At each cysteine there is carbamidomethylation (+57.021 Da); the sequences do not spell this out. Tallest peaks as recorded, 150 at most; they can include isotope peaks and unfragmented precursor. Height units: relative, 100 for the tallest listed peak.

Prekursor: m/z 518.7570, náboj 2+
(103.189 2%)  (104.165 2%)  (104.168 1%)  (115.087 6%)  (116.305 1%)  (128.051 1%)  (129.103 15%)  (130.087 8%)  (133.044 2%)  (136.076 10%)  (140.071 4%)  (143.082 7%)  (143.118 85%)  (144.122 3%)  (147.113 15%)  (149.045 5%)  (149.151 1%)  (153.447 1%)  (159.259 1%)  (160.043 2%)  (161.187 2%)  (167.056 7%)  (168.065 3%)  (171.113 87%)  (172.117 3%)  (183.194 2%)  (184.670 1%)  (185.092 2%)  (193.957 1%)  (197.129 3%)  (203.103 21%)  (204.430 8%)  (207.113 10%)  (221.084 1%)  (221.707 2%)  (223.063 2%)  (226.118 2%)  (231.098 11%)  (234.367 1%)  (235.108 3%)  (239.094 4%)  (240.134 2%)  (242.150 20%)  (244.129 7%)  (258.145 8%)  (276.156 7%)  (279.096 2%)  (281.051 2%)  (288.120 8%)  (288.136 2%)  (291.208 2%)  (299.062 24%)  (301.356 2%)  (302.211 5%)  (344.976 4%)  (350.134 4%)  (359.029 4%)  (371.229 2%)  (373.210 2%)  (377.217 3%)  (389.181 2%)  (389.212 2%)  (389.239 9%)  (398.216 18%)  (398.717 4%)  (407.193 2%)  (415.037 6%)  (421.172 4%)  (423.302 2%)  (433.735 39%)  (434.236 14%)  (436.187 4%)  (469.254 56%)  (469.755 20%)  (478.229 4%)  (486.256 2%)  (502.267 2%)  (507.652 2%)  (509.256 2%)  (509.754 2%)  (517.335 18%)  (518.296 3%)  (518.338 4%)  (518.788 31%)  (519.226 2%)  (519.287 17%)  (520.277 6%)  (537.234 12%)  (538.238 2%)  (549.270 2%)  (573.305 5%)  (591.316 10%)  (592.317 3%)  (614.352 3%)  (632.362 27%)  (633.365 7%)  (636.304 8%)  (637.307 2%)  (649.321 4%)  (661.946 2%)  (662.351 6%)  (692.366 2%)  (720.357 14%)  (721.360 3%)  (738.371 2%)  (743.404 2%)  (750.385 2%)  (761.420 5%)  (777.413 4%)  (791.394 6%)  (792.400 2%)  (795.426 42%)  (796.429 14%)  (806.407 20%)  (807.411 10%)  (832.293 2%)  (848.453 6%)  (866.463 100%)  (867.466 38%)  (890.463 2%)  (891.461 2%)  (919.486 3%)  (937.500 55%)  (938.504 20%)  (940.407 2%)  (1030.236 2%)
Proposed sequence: TEGLVTCEK
Certainty: fairly confident
Not ruled out: n/a
PTMs: only the fixed ones; Monoisotopic mass: 1035.4907 Da; Matched intensity: 13%; Backbone bonds with an ion: 7 of 8; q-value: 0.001; Source protein: ETS-related transcription factor Elf-2 (ELF2, Q15723); Residues: 585-593; Measured neutral mass: 1035.499 Da
Fragment ions:
y1 147.113
y2 276.156
y3 436.187
y4 537.234
y5 636.304
y7 806.407
b2 231.098
b3 288.120
y1-H2O 129.103
y1-NH3 130.087
y2-H2O 258.145
y4-H2O 519.226
a2 203.103
Imm-C(cam) 133.044
y4 isotope 538.238
y5 isotope 637.307
y7 isotope 807.411
Probable second peptide in the scan: VAAYDKLEK [z=2] - b2 171.113, b3 242.150, y3 389.239, y4 517.335, y5 632.362, b7 761.420, y6 795.426, y7 866.463, b8 890.463, y8 937.500

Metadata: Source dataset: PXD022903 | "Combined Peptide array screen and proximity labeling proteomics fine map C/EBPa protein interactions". Material from Homo sapiens was analysed. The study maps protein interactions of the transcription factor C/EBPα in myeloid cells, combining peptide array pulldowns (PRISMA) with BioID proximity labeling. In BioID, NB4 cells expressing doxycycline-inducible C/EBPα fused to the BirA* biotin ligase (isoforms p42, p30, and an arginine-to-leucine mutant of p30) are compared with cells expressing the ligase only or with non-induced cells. The sample: strain: NB4; material: cells; extract: neutravidin pulldown of biotinylated proteins; method: BioID, label-free DDA, Q Exactive HF-X. The digest was prepared with trypsin. MS/MS fragmentation: HCD.